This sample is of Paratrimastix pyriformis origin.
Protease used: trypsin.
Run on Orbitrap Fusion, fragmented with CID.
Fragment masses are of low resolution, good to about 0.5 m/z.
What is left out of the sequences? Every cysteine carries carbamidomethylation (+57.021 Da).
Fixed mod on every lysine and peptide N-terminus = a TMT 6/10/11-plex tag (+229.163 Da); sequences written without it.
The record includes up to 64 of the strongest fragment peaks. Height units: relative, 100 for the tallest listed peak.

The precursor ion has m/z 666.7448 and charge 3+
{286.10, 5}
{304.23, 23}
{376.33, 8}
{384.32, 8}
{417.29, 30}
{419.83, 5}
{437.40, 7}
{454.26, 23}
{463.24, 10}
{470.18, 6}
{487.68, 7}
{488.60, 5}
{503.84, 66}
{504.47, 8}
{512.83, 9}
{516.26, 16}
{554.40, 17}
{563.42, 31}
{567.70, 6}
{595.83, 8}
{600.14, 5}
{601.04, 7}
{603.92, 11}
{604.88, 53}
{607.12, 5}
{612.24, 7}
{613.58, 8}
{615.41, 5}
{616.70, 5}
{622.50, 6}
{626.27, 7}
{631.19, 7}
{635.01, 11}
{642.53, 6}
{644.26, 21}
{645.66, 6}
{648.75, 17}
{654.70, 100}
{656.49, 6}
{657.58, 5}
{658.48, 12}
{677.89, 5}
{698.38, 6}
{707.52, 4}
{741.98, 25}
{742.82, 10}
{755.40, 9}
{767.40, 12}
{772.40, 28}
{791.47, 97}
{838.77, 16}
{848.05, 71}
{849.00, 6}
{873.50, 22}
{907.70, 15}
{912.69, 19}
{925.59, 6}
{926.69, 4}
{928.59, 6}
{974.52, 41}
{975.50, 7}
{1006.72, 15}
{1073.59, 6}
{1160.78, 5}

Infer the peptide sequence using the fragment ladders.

The precursor sits at m/z 666.7448 with charge 3+, so the neutral mass is 1997.213 Da.

The y-ion series, read from the C-terminus, with a start of 19.018 (water plus a proton):
y2 304.23: +285.21 = a gap consistent with E + R, or V + W
y3 417.29: +113.06 = L/I
y4 516.26: +98.97 = V
y5 644.26: +128.00 = Q
y6 772.40: +128.14 = Q
y7 873.50: +101.10 = T
y8 974.52: +101.02 = T
y9 1073.59: +99.07 = V
y10 1160.78: +87.19 = S
From the final y ion to the whole peptide (MH+): 837.44 = a gap that this step does not resolve

Reading the b ions from the N-terminus, with a proton (1.007) as the start:
b? 654.70: +653.69 = a gap that this step does not resolve
b? 767.40: +112.70 = L/I
b? 838.77: +71.37 = A
b? 925.59: +86.82 = S

Together the steps give (653.69 Da)LASVTTQQVL(285.21 Da), with each open stretch written as its mass. I and L are not distinguished.

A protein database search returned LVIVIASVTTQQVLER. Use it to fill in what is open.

653.69: (+229.16)-LVIV, 653.468 by calculation
285.21: ER, 285.144 by calculation
The whole peptide comes to 1997.209 Da, against 1997.213 measured.

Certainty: 0.99
Annotation: 286.10 y(2)-18, 304.23 y(2), 384.32 b(5)^2+, 417.29 y(3), 437.40 y(7)^2+, 487.68 y(8)^2+, 503.84 b(8)-18^2+, 512.83 b(8)^2+, 516.26 y(4), 554.40 b(9)-18^2+, 563.42 b(9)^2+, 604.88 b(10)-18^2+, 626.27 y(5)-18, 644.26 y(5), 654.70 b(4), 677.89 b(11)^2+, 741.98 b(12)^2+, 755.40 y(6)-17, 767.40 b(5), 772.40 y(6), 791.47 b(13)^2+, 838.77 b(6), 848.05 b(14)^2+, 873.50 y(7), 907.70 b(7)-18, 912.69 b(15)^2+, 925.59 b(7), 926.69 b(7) 13C, 974.52 y(8), 975.50 y(8) 13C, 1006.72 b(8)-18, 1073.59 y(9), 1160.78 y(10)